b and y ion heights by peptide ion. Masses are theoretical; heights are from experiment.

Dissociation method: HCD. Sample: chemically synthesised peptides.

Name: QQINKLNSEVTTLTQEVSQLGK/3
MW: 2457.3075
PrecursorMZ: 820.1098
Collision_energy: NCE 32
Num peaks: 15
147.113 264 y1
204.134 485 y2
317.218 205 y3
445.277 131 y4
532.309 605 y5
631.377 271 y6
760.420 347 y7
888.479 446 y8
989.526 999 y9
1055.548 162 b9
1101.602 188 y20²⁺
1102.610 311 y10
1203.658 256 y11
1304.706 324 y12
1403.774 139 y13

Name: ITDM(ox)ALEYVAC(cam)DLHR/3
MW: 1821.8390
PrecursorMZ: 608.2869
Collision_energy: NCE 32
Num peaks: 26
175.119 201 y1
215.139 222 b2
312.178 118 y2
330.166 22 b3
350.663 90 y5²⁺
386.182 110 y6²⁺
425.262 169 y3
435.716 30 y7²⁺
517.248 60 y8²⁺
540.289 167 y4
548.238 132 b5
581.769 33 y9²⁺
638.311 69 y10²⁺
661.323 27 b6
673.830 99 y11²⁺
700.320 445 y5
771.357 999 y6
790.365 142 b7
804.861 115 y13²⁺
855.385 107 y14²⁺
870.425 463 y7
953.428 74 b8
1033.488 407 y8
1162.531 353 y9
1275.615 116 y10
1346.652 69 y11

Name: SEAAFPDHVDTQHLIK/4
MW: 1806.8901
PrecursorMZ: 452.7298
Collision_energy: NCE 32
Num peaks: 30
147.113 286 y1
217.082 999 b2
255.674 33 y4²⁺
260.197 290 y2
288.119 161 b3
359.156 26 b4
364.205 20 y9³⁺
370.227 42 y6²⁺
373.281 139 y3
402.547 20 y10³⁺
427.740 27 y7²⁺
434.898 292 y11³⁺
477.274 24 y8²⁺
479.213 6 b13³⁺
483.921 119 y12³⁺
506.225 10 b5
510.340 150 y4
545.804 528 y9²⁺
603.317 183 y10²⁺
651.844 849 y11²⁺
718.315 25 b13²⁺
725.378 243 y12²⁺
739.446 110 y6
760.896 54 y13²⁺
831.400 24 b15²⁺
854.473 271 y7
953.541 171 y8
1090.600 56 y9
1205.627 35 y10
1302.680 13 y11

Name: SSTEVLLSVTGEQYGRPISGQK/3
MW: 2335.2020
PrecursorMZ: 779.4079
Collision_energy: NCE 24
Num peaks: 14
147.113 102 y1
175.071 67 b2
405.162 143 b4
504.230 150 b5
617.314 162 b6
629.362 48 y6
660.339 255 y12²⁺
710.863 402 y13²⁺
760.397 401 y14²⁺
803.913 999 y15²⁺
860.455 791 y16²⁺
916.997 905 y17²⁺
966.531 385 y18²⁺
1031.526 331 b20²⁺

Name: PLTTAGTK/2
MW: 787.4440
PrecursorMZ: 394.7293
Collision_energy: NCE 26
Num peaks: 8
147.113 124 y1
211.144 234 b2
305.182 47 y3
312.192 27 b3
376.219 48 y4
477.267 113 y5
578.314 999 y6
691.398 344 y7

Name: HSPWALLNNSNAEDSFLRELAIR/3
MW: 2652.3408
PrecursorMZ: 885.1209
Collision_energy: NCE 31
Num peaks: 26
175.119 185 y1
225.098 999 b2
288.203 15 y2
359.240 18 y3
472.324 45 y4
508.230 28 b4
552.830 218 y9²⁺
579.267 20 b5
601.367 23 y5
610.343 36 y10²⁺
692.352 32 b6
710.383 29 y12²⁺
767.405 19 y13²⁺
805.436 21 b7
810.921 44 y14²⁺
867.942 74 y15²⁺
924.964 254 y16²⁺
981.506 250 y17²⁺
1038.048 222 y18²⁺
1073.566 253 y19²⁺
1104.652 130 y9
1120.553 19 b10
1166.606 90 y20²⁺
1215.132 976 y21²⁺
1219.679 15 y10
1258.648 116 y22²⁺

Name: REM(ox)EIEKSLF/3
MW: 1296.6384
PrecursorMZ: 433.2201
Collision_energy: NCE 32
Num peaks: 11
166.086 999 y1
217.097 123 b3²⁺
286.151 204 b2
433.186 522 b3
494.297 109 y4
510.245 97 b8²⁺
562.229 652 b4
566.787 34 b9²⁺
623.340 183 y5
675.313 119 b5
804.356 179 b6